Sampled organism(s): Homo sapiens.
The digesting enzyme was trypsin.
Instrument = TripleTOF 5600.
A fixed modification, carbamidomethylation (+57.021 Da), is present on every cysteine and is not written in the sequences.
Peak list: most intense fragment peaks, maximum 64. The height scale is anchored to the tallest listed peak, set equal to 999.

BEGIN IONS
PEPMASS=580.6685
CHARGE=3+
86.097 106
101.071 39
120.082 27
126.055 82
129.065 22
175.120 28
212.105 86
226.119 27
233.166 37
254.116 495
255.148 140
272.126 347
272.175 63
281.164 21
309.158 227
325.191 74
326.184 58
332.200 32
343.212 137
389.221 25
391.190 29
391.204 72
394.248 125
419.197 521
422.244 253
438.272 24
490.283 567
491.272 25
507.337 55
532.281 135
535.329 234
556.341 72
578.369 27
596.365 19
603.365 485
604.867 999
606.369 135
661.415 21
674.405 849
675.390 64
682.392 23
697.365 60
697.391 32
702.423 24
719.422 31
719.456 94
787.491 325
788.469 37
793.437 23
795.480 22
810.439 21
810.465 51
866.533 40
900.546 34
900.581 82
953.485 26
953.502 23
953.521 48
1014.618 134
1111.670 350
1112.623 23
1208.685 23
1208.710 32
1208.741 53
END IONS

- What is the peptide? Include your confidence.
  * (+42.01)-TQFLPPNLLALFAPR: 99%

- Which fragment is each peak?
  86.097 = immonium L/I, 101.071 = immonium Q, 120.082 = immonium F, 175.120 = y1, 212.105 = int PN, 254.116 = b2-H2O, 255.148 = y2-NH3, 272.126 = b2, 272.175 = y2, 309.158 = int PPN, 325.191 = int PNL, 326.184 = y3-NH3, 332.200 = int ALF, 343.212 = y3, 389.221 = int QFL, 391.204 = a3, 394.248 = y7^2+, 419.197 = b3, 422.244 = int LPPN, 438.272 = int PNLL, 490.283 = y4, 532.281 = b4, 535.329 = int PPNLL, 556.341 = y10^2+, 603.365 = y5, 604.867 = y11^2+, 606.369 = int PPNLLA, 661.415 = y12^2+, 674.405 = y6, 787.491 = y7, 900.581 = y8, 953.521 = b8, 1014.618 = y9, 1111.670 = y10, 1208.710 = y11